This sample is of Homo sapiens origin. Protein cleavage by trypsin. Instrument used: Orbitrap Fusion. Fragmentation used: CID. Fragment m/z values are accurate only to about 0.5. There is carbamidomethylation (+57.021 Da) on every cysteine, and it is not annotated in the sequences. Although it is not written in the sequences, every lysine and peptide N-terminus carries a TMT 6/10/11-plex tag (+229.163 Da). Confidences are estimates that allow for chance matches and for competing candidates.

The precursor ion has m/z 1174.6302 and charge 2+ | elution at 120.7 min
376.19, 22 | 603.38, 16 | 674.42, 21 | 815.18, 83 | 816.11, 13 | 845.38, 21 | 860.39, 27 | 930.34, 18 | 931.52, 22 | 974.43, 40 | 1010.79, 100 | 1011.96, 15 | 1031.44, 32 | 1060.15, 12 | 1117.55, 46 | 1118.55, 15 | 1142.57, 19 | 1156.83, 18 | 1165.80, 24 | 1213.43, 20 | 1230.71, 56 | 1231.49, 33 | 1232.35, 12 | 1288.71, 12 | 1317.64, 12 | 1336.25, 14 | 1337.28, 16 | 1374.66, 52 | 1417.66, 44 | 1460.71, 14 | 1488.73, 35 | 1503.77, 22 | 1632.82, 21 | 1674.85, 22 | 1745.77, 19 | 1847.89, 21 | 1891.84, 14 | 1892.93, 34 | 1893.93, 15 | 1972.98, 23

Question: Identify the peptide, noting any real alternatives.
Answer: SLASQEEGSLGEAWAQVK [confident]

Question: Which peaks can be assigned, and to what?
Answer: y1 (376.19); y3 (603.38); y4 (674.42); y5 (860.39); y6 (931.52); y8 (1117.55); y9 (1230.71); y10 (1317.64); y11 (1374.66); y12 (1503.77); y13 (1632.82); y15 (1847.89); b6 (845.38); b7 (974.43); b8 (1031.44); b9 (1118.55); b11 (1288.71); b12 (1417.66); b13 (1488.73); b14 (1674.85); b15 (1745.77); b17 (1972.98); a13 (1460.71); p-H2O++ (1165.80)

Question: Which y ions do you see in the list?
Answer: y1, y3, y4, y5, y6, y8, y9, y10, y11, y12, y13 and y15.

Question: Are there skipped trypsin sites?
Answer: Zero missed sites.

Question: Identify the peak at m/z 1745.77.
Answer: That peak, m/z 1745.77, is b15: the first 15 residues (SLASQEEGSLGEAWA), charge 1+.